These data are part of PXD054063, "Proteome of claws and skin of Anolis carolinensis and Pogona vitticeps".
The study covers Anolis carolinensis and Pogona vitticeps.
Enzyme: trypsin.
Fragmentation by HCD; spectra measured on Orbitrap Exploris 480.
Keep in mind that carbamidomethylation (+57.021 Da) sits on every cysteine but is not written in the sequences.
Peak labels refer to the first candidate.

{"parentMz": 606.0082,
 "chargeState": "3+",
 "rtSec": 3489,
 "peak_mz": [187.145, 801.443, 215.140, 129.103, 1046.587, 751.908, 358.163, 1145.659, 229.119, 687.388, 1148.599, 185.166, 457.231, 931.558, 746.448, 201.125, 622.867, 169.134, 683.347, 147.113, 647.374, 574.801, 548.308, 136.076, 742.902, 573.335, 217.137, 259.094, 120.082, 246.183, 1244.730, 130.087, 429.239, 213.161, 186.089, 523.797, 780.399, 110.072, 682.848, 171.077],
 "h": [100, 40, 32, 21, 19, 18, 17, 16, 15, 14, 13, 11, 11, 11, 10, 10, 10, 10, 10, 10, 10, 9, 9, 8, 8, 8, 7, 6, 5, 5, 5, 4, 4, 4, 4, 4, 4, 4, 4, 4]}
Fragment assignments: y1 +K (147.113) | y2 +V (246.183) | y5 +SSQ (548.308) | y6 +V (647.374) | y7 +V (746.448) | y9 +GK (931.558) | y10 +D (1046.587) | y10^2 (523.797) | y11 +V (1145.659) | y11^2 (573.335) | y12 +V (1244.730) | y12^2 (622.867) | y13^2 +E (687.388) | y14^2 +E (751.908) | y15^2 +V (801.443) | b2 +TI (215.140) | y1-18 (129.103) | y1-17 (130.087) | y14-18^2 (742.902) | a2 (187.145) | int IV-28 (185.166) | int VE-28 (201.125) | int IV (213.161) | int VE (229.119) | int EE (259.094) | int VEE (358.163) | int VEEV (457.231)
Best match: TIVEEVVDGKVVSSQVK [99%]
PTMs: none | Share of listed intensity explained: 83% | Backbone bonds with an ion: 12 of 16 | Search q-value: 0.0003 | Neutral mass: 1815.003 Da